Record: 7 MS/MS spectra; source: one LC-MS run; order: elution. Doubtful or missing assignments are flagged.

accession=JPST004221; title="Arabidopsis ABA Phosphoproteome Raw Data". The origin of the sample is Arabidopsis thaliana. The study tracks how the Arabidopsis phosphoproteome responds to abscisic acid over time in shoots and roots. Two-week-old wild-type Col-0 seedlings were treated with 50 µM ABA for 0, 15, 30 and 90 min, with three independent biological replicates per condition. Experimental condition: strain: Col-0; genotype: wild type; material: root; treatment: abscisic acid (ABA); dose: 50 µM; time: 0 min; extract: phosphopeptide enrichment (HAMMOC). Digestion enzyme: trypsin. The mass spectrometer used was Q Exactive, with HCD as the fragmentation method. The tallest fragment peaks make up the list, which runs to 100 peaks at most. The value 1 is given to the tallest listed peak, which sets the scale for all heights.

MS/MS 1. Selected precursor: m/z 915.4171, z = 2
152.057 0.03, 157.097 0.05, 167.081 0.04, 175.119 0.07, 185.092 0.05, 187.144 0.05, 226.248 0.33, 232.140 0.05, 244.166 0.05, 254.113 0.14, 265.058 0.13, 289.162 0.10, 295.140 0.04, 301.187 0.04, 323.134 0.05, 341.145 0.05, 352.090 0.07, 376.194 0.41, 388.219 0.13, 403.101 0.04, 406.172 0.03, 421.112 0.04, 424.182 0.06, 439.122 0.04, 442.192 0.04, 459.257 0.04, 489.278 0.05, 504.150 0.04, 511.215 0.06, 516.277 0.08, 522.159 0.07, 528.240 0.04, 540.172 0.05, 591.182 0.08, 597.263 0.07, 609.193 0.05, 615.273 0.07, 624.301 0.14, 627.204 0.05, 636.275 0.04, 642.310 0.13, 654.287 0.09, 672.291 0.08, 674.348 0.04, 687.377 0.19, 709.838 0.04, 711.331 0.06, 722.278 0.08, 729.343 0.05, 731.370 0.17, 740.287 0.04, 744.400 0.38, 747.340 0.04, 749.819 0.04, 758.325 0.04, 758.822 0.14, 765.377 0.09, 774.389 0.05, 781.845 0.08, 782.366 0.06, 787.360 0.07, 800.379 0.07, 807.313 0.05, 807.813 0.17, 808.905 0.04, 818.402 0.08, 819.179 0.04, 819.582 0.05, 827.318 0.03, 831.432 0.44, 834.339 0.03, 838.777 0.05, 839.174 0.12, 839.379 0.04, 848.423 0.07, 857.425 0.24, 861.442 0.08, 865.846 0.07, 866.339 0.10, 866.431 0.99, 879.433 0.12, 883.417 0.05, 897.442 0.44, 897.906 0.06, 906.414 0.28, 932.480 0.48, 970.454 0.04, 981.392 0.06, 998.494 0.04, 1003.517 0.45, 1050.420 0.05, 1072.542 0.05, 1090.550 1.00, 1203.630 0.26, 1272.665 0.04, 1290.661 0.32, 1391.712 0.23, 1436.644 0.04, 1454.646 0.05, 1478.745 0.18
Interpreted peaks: 175.119: y1 +R, 232.140: y2 +G, 289.162: y3 +G, 376.194: y4 +S, 489.278: y5 +I, 687.377: y7 +PT, 744.400: y8 +G, 831.432: y9 +S, 932.480: y10 +T, 1003.517: y11 +A, 1090.550: y12 +S, 1203.630: y13 +L, 1290.661: y14 +S, 1391.712: y15 +T, 1478.745: y16 +S, 185.092: b2 +SP, 352.090: b3 +S(ph), 439.122: b4 +S, 540.172: b5 +T, 627.204: b6 +S, 740.287: b7 +L, 827.318: b8 +S, 1454.646: b15, 1072.542: y12-H2O, 1272.665: y14-H2O, 731.370: y16-NH3++, 774.389: y17-H3PO4++, 167.081: b2-H2O, 254.113: b3-H3PO4, 341.145: b4-H3PO4, 421.112: b4-H2O, 442.192: b5-H3PO4, 522.159: b5-H2O, 609.193: b6-H2O, 642.310: b7-H3PO4, 722.278: b7-H2O, 729.343: b8-H3PO4, 800.379: b9-H3PO4, 981.392: b10-H2O, 157.097: a2, 866.431: prec-H3PO4++, 906.414: prec-H2O++, 265.058: internal PS(ph)
Best candidate: SPS(ph)STSLSATSGPTISGGR
Chance of being right: 50%
Also possible: S(ph)PSSTSLSATSGPTISGGR (45%)
Same sequence; the site is what is uncertain.

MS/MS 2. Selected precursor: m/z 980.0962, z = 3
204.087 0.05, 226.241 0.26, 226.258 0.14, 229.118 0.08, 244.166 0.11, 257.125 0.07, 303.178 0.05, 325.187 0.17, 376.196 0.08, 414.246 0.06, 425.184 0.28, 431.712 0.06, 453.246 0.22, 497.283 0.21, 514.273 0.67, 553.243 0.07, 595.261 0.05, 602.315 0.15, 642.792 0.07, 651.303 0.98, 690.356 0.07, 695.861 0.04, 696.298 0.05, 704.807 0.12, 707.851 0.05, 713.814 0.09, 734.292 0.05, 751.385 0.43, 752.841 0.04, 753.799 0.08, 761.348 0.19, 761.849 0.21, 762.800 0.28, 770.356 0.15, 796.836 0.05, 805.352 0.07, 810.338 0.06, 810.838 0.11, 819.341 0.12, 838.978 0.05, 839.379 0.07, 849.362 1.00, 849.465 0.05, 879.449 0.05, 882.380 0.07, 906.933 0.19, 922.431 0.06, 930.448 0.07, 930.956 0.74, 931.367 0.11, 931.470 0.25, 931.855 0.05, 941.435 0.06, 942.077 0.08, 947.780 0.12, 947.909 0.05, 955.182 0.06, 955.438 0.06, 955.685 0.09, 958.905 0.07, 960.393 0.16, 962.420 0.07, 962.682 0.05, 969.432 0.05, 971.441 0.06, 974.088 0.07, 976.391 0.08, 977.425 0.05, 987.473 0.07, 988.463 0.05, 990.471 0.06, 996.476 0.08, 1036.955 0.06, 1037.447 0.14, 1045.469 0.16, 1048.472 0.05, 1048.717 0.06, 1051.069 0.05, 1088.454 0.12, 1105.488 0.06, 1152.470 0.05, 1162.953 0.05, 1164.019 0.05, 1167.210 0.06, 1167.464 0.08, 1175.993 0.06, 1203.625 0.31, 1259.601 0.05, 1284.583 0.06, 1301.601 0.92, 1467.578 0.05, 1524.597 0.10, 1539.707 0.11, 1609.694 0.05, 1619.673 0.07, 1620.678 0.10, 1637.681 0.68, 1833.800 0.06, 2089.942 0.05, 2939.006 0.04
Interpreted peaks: 303.178: y2 +QR, 514.273: y4 +PN, 849.362: y7 +PGT(ph), 425.184: y7++, 977.425: y8 +Q, 1105.488: y9 +Q, 553.243: y9++, 1301.601: y11 +PV, 651.303: y11++, 707.851: y12++ +L, 414.246: b4, 595.261: b5 +T(ph), 1152.470: b10, 1467.578: b13 +SNN, 734.292: b13++, 1524.597: b14 +G, 762.800: b14++, 1637.681: b15 +L, 819.341: b15++, 1833.800: b17 +PV, 1045.469: b19++ +QQ, 751.385: y7-H3PO4, 376.196: y7-H3PO4++, 879.449: y8-H3PO4, 960.393: y8-NH3, 1088.454: y9-NH3, 1203.625: y11-H3PO4, 1284.583: y11-NH3, 602.315: y11-H3PO4++, 642.792: y11-NH3++, 497.283: b5-H3PO4, 713.814: b14-H3PO4++, 753.799: b14-H2O++, 1539.707: b15-H3PO4, 1619.673: b15-H2O, 770.356: b15-H3PO4++, 810.338: b15-H2O++, 810.838: b15-NH3++, 996.476: b19-H3PO4++, 1036.955: b19-NH3++, 1164.019: b22-H3PO4++, 1609.694: a15, 974.088: prec-H2O+++, 257.125: internal QQ, 325.187: internal PVQ, 453.246: internal PVQQ, 1620.678: b15-H2O isotope
Best candidate: GRVTT(ph)PSEEDSNNGLPVQQPGT(ph)PNQR
Chance of being right: 85%
Also possible: other (15%)

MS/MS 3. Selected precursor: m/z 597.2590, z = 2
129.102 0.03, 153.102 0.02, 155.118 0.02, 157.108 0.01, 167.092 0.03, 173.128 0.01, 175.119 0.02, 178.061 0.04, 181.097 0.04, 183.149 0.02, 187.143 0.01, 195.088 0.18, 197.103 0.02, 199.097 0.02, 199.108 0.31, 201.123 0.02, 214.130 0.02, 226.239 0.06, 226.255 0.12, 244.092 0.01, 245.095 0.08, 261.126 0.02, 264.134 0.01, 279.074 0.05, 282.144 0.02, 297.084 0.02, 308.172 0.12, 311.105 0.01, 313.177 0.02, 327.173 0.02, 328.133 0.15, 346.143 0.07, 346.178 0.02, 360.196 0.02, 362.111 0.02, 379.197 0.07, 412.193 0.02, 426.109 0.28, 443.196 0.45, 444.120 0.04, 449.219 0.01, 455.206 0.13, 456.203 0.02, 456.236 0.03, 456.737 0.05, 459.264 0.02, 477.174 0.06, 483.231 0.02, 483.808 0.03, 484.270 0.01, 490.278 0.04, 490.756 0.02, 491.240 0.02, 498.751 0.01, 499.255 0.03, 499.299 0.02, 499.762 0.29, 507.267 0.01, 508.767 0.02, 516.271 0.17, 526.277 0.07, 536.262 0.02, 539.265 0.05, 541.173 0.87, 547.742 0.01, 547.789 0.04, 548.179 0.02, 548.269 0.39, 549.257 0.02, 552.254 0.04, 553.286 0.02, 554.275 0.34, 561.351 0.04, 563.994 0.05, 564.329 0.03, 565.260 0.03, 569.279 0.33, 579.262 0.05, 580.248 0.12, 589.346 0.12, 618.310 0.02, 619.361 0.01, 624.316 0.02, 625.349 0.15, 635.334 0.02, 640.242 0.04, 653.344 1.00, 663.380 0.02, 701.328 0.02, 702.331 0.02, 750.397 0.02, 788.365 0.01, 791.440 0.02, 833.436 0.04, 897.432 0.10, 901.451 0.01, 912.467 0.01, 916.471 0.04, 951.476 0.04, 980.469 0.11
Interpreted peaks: 297.084: y2 +T(ph)P, 444.120: y3 +M(ox), 541.173: y4 +P, 640.242: y5 +V, 195.088: b2 +GH, 308.172: b3 +L, 455.206: b4 +M(ox), 554.275: b5 +V, 653.344: b6 +V, 327.173: b6++, 750.397: b7 +P, 897.432: b8 +M(ox), 449.219: b8++, 199.108: y2-H3PO4, 279.074: y2-H2O, 346.143: y3-H3PO4, 426.109: y3-H2O, 443.196: y4-H3PO4, 477.174: y4-CH4SO, 788.365: y7-H3PO4, 901.451: y8-H3PO4, 490.278: b5-CH4SO, 536.262: b5-H2O, 589.346: b6-CH4SO, 635.334: b6-H2O, 833.436: b8-CH4SO, 980.469: b9-H3PO4, 167.092: a2, 526.277: a5, 625.349: a6, 548.269: prec-H3PO4++, 565.260: prec-CH4SO++, 245.095: internal PM(ox), 261.126: internal LM(ox), 346.178: internal M(ox)VV, 360.196: internal LM(ox)V, 459.264: internal LM(ox)VV
Best candidate: GHLM(ox)VVPM(ox)T(ph)P
Chance of being right: 99%

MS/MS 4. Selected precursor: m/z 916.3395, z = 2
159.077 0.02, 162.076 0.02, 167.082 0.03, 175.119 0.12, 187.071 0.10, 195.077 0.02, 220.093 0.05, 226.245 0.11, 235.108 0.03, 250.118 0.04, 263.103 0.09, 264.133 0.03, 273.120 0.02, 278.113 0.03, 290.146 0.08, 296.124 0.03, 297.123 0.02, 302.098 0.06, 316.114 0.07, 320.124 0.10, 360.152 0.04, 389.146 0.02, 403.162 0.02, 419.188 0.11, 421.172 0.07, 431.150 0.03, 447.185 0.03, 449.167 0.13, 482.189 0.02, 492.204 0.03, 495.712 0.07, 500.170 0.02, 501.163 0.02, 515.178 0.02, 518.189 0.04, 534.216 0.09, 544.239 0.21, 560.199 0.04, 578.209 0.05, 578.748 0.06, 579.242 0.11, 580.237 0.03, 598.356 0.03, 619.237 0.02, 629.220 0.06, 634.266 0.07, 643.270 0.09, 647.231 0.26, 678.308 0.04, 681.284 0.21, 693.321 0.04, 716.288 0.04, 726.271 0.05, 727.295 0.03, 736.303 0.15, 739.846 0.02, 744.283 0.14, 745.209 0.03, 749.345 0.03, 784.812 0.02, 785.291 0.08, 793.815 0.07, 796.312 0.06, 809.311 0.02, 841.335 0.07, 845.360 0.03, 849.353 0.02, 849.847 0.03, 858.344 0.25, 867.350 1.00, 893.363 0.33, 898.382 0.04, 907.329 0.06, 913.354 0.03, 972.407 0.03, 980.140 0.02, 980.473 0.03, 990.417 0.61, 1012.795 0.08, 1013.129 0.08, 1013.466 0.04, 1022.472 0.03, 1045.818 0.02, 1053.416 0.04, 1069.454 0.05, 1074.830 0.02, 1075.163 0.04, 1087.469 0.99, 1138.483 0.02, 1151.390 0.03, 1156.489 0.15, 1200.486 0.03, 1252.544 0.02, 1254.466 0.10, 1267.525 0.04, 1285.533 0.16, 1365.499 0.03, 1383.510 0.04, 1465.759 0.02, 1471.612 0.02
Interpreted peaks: 175.119: y1 +R, 290.146: y2 +D, 419.188: y3 +E, 534.216: y4 +D, 681.284: y5 +F, 796.312: y6 +D, 893.363: y7 +P, 447.185: y7++, 990.417: y8 +P, 495.712: y8++, 1087.469: y9 +P, 544.239: y9++, 1254.466: y10 +S(ph), 1383.510: y11 +E, 785.291: y13++ +GE, 263.103: b2 +FD, 320.124: b3 +G, 449.167: b4 +E, 578.209: b5 +E, 745.209: b6 +S(ph), 1151.390: b10, 273.120: y2-NH3, 972.407: y8-H2O, 1069.454: y9-H2O, 1156.489: y10-H3PO4, 578.748: y10-H3PO4++, 1285.533: y11-H3PO4, 1365.499: y11-H2O, 643.270: y11-H3PO4++, 736.303: y13-H3PO4++, 793.815: y14-H3PO4++, 560.199: b5-H2O, 647.231: b6-H3PO4, 744.283: b7-H3PO4, 841.335: b8-H3PO4, 1053.416: b10-H3PO4, 1200.486: b11-H3PO4, 235.108: a2, 421.172: a4, 867.350: prec-H3PO4++, 907.329: prec-H2O++, 159.077: internal GE-CO, 187.071: internal GE, 302.098: internal DGE, 316.114: internal GEE, 360.152: internal PDF
Best candidate: FDGEES(ph)PPPDFDEDR
Chance of being right: 99%

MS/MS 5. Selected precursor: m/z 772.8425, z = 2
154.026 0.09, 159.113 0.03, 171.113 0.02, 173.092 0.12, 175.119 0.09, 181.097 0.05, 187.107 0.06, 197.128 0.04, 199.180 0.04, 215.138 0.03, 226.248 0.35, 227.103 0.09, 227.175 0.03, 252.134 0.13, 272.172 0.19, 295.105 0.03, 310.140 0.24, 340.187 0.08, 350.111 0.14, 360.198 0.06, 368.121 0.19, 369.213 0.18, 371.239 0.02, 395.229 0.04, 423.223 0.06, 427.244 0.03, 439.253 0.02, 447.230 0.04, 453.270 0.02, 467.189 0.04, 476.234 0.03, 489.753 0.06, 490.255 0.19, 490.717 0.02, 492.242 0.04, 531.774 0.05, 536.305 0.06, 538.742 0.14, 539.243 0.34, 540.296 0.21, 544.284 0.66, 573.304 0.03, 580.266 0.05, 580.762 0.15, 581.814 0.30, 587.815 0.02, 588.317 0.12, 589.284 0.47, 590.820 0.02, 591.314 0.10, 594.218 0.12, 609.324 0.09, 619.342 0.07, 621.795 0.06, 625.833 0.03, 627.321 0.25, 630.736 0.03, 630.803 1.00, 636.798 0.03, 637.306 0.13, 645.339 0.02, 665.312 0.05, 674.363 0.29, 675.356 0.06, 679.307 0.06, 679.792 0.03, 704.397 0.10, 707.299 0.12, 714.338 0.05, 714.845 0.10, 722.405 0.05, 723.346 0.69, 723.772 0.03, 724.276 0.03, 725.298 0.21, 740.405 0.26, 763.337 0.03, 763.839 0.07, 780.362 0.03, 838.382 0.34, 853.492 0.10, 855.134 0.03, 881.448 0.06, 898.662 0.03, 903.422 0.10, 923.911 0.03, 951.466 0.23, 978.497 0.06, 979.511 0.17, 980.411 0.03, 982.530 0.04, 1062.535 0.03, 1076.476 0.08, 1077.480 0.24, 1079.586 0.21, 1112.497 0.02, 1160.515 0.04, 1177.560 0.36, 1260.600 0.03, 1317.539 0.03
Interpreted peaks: 175.119: y1 +R, 360.198: y3 +GQ, 447.230: y4 +S, 544.284: y5 +P, 725.298: y6 +T(ph), 838.382: y7 +L, 951.466: y8 +I, 476.234: y8++, 1177.560: y10 +PE, 589.284: y10++, 679.792: y11++ +T(ph), 187.107: b2 +VS, 368.121: b3 +T(ph), 594.218: b5 +PE, 707.299: b6 +I, 627.321: y6-H3PO4, 740.405: y7-H3PO4, 853.492: y8-H3PO4, 427.244: y8-H3PO4++, 982.530: y9-H3PO4, 1079.586: y10-H3PO4, 540.296: y10-H3PO4++, 1260.600: y11-H3PO4, 630.803: y11-H3PO4++, 350.111: b3-H2O, 609.324: b6-H3PO4, 722.405: b7-H3PO4, 903.422: b8-H3PO4, 159.113: a2, 679.307: a6, 763.839: prec-H2O++, 199.180: internal IL-CO, 227.103: internal PE, 227.175: internal IL, 295.105: internal LT(ph), 340.187: internal PEI, 453.270: internal PEIL
Best candidate: VST(ph)PEILT(ph)PSGQR
Chance of being right: 99%

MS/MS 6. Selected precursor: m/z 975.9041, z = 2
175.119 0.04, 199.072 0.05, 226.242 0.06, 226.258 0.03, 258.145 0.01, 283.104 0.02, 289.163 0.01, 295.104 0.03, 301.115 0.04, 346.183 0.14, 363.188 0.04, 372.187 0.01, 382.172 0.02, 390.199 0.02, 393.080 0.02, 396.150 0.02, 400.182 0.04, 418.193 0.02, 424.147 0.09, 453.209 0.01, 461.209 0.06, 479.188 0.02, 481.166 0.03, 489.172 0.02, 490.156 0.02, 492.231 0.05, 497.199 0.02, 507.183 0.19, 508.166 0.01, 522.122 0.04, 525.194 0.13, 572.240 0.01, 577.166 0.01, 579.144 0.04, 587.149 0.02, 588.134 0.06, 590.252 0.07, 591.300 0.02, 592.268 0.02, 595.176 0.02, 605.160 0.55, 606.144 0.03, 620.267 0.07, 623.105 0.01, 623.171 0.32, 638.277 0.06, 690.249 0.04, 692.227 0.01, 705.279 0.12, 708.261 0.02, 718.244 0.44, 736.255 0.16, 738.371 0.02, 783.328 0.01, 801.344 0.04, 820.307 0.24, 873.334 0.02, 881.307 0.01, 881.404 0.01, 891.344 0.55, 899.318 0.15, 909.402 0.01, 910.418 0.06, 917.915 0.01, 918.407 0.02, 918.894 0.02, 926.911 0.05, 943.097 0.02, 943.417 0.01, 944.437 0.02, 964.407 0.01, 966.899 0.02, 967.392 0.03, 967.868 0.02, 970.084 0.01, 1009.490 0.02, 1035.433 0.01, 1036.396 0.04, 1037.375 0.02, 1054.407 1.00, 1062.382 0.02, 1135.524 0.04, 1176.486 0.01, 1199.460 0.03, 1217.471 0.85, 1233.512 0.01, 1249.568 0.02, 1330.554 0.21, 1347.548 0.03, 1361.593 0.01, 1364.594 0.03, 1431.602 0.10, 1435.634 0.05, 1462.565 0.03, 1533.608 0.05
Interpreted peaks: 363.188: y3 +SEK, 492.231: y4 +E, 591.300: y5 +V, 738.371: y6 +F, 910.418: y8 +GD, 1009.490: y9 +V, 1176.486: y10 +S(ph), 1233.512: y11 +G, 1347.548: y12 +N, 1462.565: y13 +D, 1533.608: y14 +A, 418.193: b5, 258.145: y2-H2O, 1135.524: y11-H3PO4, 1249.568: y12-H3PO4, 1364.594: y13-H3PO4, 1435.634: y14-H3PO4, 301.115: b4-H2O, 400.182: b5-H2O, 943.417: b11-H3PO4, 1361.593: b15-H3PO4, 390.199: a5, 926.911: prec-H3PO4++, 966.899: prec-H2O++, 967.392: prec-NH3++
Best candidate: GSSSVADNGS(ph)VGDFVESEK
Chance of being right: 90%

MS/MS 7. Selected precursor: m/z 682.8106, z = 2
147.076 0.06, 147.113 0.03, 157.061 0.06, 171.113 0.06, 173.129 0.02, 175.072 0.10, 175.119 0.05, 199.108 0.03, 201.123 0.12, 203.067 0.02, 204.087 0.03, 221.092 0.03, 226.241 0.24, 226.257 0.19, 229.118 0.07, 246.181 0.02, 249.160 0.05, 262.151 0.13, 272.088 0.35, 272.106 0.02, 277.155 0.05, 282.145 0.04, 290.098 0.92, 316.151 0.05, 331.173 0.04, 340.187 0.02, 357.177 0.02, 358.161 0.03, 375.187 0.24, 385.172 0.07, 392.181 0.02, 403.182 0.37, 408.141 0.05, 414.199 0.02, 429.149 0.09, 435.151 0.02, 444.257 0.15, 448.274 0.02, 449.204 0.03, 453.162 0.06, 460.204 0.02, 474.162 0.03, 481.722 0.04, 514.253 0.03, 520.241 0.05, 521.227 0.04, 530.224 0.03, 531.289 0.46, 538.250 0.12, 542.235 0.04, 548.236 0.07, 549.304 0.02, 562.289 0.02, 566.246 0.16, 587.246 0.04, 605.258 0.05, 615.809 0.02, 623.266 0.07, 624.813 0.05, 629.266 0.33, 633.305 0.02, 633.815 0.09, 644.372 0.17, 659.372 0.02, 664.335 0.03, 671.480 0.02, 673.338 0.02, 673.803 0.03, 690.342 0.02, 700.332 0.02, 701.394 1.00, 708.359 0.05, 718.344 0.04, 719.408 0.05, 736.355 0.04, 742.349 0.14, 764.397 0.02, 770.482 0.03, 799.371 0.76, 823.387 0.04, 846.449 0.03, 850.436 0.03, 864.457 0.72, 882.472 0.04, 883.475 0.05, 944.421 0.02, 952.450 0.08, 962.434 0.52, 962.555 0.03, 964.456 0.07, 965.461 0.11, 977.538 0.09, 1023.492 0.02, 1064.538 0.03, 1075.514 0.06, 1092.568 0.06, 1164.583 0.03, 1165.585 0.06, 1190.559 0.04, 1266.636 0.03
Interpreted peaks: 175.119: y1 +R, 262.151: y2 +S, 429.149: y3 +S(ph), 542.235: y4 +L, 629.266: y5 +S, 742.349: y6 +L, 799.371: y7 +G, 962.434: y8 +Y, 481.722: y8++, 1075.514: y9 +L, 175.072: b2 +SS, 290.098: b3 +D, 403.182: b4 +L, 566.246: b5 +Y, 623.266: b6 +G, 736.355: b7 +L, 823.387: b8 +S, 331.173: y3-H3PO4, 444.257: y4-H3PO4, 531.289: y5-H3PO4, 644.372: y6-H3PO4, 701.394: y7-H3PO4, 864.457: y8-H3PO4, 944.421: y8-H2O, 977.538: y9-H3PO4, 1092.568: y10-H3PO4, 157.061: b2-H2O, 272.088: b3-H2O, 385.172: b4-H2O, 548.236: b5-H2O, 605.258: b6-H2O, 718.344: b7-H2O, 147.076: a2, 375.187: a4, 538.250: a5, 708.359: a7, 633.815: prec-H3PO4++, 673.803: prec-H2O++, 171.113: internal GL, 173.129: internal LS-CO, 201.123: internal LS, 203.067: internal SD, 221.092: internal YG, 229.118: internal DL, 249.160: internal LY-CO, 277.155: internal LY, 316.151: internal SDL, 392.181: internal DLY, 449.204: internal DLYG
Best candidate: SSDLYGLSLS(ph)SR
Chance of being right: 95%